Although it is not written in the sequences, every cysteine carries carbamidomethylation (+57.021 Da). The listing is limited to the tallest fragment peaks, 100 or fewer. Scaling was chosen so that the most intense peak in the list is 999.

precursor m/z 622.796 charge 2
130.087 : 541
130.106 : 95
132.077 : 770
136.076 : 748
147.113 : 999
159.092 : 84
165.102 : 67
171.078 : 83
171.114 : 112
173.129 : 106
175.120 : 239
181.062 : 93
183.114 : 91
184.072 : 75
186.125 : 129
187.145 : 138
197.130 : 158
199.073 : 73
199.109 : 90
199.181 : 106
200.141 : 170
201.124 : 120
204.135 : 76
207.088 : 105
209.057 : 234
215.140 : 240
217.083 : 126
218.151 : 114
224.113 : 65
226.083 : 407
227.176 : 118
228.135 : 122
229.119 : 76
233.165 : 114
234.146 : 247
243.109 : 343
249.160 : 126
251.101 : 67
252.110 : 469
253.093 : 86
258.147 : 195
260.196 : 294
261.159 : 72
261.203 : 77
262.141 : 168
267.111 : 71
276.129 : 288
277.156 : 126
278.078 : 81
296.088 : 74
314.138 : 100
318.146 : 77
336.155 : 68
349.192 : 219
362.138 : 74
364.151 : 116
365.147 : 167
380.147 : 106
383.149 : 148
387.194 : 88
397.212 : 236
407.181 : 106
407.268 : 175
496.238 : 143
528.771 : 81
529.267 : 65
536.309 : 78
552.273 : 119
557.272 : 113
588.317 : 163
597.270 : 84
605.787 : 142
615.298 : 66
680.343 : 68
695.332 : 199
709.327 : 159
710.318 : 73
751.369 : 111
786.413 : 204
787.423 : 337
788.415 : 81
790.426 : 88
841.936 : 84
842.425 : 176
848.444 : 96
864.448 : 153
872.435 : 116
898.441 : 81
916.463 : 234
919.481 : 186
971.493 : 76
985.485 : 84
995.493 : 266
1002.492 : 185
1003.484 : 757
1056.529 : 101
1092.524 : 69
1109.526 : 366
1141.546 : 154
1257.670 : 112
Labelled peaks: 147.113 -> y1 | 260.196 -> y2 | 407.268 -> y3 | 536.309 -> y4 | 786.413 -> y6 | 1002.492 -> y8 | 243.109 -> b2 | 130.087 -> y1-NH3 | 226.083 -> b2-NH3 | 362.138 -> internal SEY-H2O | 364.151 -> internal SEF | 380.147 -> internal SEY | 136.076 -> immonium Y
ID: NQSEYSEFLK [99%]
Modifications: none; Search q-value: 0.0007

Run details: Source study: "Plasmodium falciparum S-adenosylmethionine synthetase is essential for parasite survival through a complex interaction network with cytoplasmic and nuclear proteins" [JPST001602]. Conditions of this sample: organism: Plasmodium falciparum; strain: NF54; extract: streptavidin pull-down of biotinylated proteins; method: nanoLC-MS/MS Orbitrap Exploris 480 DDA positive mode. The digesting enzyme was trypsin. The spectra were recorded with HCD fragmentation.